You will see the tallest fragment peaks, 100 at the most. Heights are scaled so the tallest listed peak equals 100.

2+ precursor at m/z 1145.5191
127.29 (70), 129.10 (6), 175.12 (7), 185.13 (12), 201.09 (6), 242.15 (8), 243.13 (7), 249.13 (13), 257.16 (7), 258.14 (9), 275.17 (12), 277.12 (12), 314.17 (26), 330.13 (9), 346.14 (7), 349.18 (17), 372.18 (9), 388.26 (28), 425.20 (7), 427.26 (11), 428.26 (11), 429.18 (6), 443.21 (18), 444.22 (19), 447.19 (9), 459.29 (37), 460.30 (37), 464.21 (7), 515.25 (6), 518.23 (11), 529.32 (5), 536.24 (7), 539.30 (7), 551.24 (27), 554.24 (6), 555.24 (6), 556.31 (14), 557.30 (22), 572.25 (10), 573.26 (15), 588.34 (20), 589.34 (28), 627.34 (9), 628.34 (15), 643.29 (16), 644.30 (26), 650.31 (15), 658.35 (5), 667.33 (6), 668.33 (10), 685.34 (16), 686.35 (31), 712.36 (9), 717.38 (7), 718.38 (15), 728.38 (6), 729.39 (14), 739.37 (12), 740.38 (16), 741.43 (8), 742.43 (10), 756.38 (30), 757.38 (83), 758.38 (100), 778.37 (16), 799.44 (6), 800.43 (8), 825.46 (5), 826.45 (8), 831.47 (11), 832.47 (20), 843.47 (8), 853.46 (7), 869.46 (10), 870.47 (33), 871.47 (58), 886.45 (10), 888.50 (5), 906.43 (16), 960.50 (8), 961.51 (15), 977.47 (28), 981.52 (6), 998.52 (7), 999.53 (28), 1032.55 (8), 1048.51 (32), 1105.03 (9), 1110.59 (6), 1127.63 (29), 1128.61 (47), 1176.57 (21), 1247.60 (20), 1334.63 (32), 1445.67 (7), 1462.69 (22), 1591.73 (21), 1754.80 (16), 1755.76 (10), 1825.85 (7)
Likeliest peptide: M(diox)LSTAYEQSAQAAQQVSDSSR
ID confidence: fairly confident
Theoretical neutral mass: 2289.0179 Da; Mass error: +2.5 ppm; Intensity explained: 22%; Bond coverage: 17 of 20; Organism: Homo sapiens; Neutral mass: 2289.024 Da; Order not shown by the fragments: M1-L2, S3-T4
Peak identities:
175.12 y1
349.18 y3
464.21 y4
551.24 y5
650.31 y6
778.37 y7
906.43 y8
977.47 y9
1048.51 y10
1176.57 y11
1247.60 y12
1334.63 y13
1462.69 y14
1591.73 y15
1754.80 y16
1825.85 y17
277.12 b2
536.24 b5
1445.67 y14-NH3
346.14 b3-H2O
447.19 b4-H2O
518.23 b5-H2O
249.13 a2

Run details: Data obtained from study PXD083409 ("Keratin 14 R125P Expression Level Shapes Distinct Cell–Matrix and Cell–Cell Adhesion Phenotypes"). Taxonomy: Homo sapiens. Cells grown 72 h, crosslinked with DTBP, lysed in RIPA, cell bodies washed off, adhesion complexes scraped, acetone-precipitated, in-gel trypsin digested; nanoLC-MS/MS (UltiMate 3000, Q Exactive HF, 60 min gradient), Mascot/Scaffold spectral counting. Protease: trypsin. Spectrometer: Q Exactive HF.